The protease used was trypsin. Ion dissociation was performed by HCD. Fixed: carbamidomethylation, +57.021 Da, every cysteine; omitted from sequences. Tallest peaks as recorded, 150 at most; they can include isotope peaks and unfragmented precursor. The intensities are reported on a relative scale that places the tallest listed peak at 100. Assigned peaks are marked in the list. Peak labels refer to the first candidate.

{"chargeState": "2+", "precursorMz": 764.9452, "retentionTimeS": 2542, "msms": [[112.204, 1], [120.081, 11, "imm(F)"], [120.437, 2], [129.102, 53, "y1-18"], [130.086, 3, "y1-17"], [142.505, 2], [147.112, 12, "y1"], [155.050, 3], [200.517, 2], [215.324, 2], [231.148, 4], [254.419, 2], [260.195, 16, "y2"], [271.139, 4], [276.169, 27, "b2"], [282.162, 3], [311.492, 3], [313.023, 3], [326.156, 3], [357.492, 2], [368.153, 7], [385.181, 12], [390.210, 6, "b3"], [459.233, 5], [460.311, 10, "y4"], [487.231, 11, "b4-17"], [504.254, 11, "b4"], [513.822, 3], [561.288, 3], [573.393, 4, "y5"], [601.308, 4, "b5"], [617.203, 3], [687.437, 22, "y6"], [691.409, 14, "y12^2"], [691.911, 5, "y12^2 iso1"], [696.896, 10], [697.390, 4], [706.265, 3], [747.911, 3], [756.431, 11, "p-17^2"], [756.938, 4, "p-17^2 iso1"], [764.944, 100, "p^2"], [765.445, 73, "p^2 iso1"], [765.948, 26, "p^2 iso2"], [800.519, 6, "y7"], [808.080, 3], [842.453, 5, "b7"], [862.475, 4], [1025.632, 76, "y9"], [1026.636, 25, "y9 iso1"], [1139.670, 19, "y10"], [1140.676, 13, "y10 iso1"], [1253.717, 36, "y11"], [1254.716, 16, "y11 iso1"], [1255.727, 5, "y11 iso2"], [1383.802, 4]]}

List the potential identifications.
FKNNPQINLSLLK
P(correct): 0.99
Other candidates: none

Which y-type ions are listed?
y1, y2, y4, y5, y6, y7, y9, y10, y11 and y12.

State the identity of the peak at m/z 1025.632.
It is y9 at m/z 1025.632: the last 9 residues (PQINLSLLK), charge 1+.

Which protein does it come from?
Alpha-protein kinase 1 (ALPK1, Q96QP1), residues 257 to 269.